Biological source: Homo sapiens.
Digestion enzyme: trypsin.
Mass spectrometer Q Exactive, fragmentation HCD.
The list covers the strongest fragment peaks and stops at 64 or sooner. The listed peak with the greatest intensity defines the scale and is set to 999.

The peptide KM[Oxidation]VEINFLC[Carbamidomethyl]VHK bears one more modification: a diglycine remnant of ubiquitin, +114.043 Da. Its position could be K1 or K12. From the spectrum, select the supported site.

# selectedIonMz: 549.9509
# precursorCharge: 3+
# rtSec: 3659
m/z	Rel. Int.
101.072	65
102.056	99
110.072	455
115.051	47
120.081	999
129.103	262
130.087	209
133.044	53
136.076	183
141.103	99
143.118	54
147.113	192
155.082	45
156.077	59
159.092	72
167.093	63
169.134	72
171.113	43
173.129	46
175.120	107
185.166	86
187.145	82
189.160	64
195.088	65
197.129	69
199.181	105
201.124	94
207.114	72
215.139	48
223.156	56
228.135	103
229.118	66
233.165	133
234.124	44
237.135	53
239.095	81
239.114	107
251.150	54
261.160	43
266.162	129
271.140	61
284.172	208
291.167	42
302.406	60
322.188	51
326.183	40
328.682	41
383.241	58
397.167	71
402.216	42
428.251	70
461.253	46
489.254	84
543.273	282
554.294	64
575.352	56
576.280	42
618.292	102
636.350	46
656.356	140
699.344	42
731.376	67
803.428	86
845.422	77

Position of the modification: K1. Written out: K[GG]M[Oxidation]VEINFLC[Carbamidomethyl]VHK. Supporting ion data: y1 at 147.113, y2 at 284.172 and y4 at 543.273. Fit: K1, not K12.

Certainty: 0.99
Fragment assignments: 147.113 [y1]; 284.172 [y2]; 383.241 [y3]; 543.273 [y4]; 656.356 [y5]; 328.682 [y5²⁺]; 803.428 [y6]; 402.216 [y6²⁺]; 489.254 [b3]; 618.292 [b4]; 731.376 [b5]; 845.422 [b6]; 129.103 [y1-H2O]; 130.087 [y1-NH3]; 266.162 [y2-H2O]; 326.183 [b2-CH4SO]; 554.294 [b4-CH4SO]; 461.253 [a3]; 201.124 [int VE-CO]; 228.135 [int IN]; 229.118 [int VE]; 233.165 [int FL-CO]; 237.135 [int VH]; 261.160 [int FL]; 397.167 [int C[Carbamidomethyl]VH]; 102.056 [Imm-E]; 110.072 [Imm-H]; 120.081 [Imm-F]; 133.044 [Imm-C(cam)]